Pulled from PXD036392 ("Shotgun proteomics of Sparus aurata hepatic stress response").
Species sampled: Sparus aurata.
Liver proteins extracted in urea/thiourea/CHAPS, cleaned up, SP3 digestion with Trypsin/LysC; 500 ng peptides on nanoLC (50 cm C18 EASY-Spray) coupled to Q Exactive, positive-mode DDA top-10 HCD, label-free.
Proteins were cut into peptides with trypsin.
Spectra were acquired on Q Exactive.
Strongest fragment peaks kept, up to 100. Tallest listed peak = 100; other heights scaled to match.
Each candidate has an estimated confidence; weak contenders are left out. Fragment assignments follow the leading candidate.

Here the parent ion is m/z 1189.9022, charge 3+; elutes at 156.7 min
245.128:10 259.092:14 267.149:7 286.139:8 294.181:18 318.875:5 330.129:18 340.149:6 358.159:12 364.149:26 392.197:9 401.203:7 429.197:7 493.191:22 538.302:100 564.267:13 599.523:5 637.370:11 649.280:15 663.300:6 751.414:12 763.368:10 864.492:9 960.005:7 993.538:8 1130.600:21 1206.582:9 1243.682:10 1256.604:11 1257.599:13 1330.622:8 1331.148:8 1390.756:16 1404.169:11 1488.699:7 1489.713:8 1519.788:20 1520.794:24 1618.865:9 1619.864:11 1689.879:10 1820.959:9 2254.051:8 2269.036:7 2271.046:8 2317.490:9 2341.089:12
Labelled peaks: {"y2": 294.181, "y4": 538.302, "y5": 637.370, "y6": 751.414, "y7": 864.492, "y8": 993.538, "y9": 1130.600, "y10": 1243.682, "y11": 1390.756, "y12": 1519.788, "y13": 1618.865, "y14": 1689.879, "y15": 1820.959, "y22++": 1256.604, "y26++": 1488.699, "b3": 364.149, "b4": 493.191, "b6": 649.280, "internal-PF": 245.128, "internal-EE": 259.092, "internal-EVG": 286.139, "internal-AEE": 330.129, "internal-EEV-H2O": 340.149, "internal-EEV": 358.159, "internal-PFF": 392.197, "internal-AEEV": 429.197, "y12 isotope": 1520.794, "y13 isotope": 1619.864}
Sequence: YAEEVGIFFTASGMDEMAVEFLHELNVPFFK [99%]
Mass error: +1.9 ppm
Explained intensity: 74%
Protein's organism: Sparus aurata
Observed mass: 3566.685 Da
Residues the ladder does not order: Y1-E3, I7-F9, T10-E16, P28-F29, F30-K31